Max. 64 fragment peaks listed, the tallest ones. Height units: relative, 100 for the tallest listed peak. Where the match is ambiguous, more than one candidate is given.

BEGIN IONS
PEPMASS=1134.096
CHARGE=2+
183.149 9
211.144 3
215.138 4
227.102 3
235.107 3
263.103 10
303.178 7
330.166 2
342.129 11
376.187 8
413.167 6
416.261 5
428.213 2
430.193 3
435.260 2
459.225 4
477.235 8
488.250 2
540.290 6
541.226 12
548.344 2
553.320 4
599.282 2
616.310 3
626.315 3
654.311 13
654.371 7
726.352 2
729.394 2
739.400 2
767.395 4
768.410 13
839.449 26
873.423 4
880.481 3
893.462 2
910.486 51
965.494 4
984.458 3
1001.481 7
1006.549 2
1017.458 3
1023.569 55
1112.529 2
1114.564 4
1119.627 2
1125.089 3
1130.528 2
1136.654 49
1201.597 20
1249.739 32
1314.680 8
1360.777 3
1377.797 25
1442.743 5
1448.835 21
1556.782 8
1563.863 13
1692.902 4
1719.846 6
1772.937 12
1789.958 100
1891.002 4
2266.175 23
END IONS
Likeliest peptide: (-17.03)-QLIPIYNQISIQFADLHDR
Est. probability: 90%
Could also be: none
Elemental formula: C104H159N27O30 | Matched intensity: 13% | Bonds covered: 12 of 18 | From protein: Acetyl-CoA carboxylase, mitochondrial (HFA1, P32874) | Protein positions: 2127-2145 | Species: Saccharomyces cerevisiae | Precursor neutral mass: 2266.177 Da | Residues whose order the peaks leave open: Q1-I3, A14-D15, L16-R19
Fragment assignments:
m/z 435.260: b4
m/z 540.290: y4
m/z 548.344: b5
m/z 726.352: y6
m/z 873.423: y7
m/z 965.494: y16++
m/z 984.458: y8-NH3
m/z 1001.481: y8
m/z 1114.564: y9
m/z 1125.089: prec-H2O++
m/z 1201.597: y10
m/z 1314.680: y11
m/z 1442.743: y12
m/z 1556.782: y13
m/z 1719.846: y14

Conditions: Biological source: Saccharomyces cerevisiae. Experimental condition: material: affinity pull-down eluate. Peptides were produced with trypsin as the protease. Run on Orbitrap Fusion Lumos. Multiply charged fragments may be listed at their singly charged m/z, since the data were charge-deconvoluted.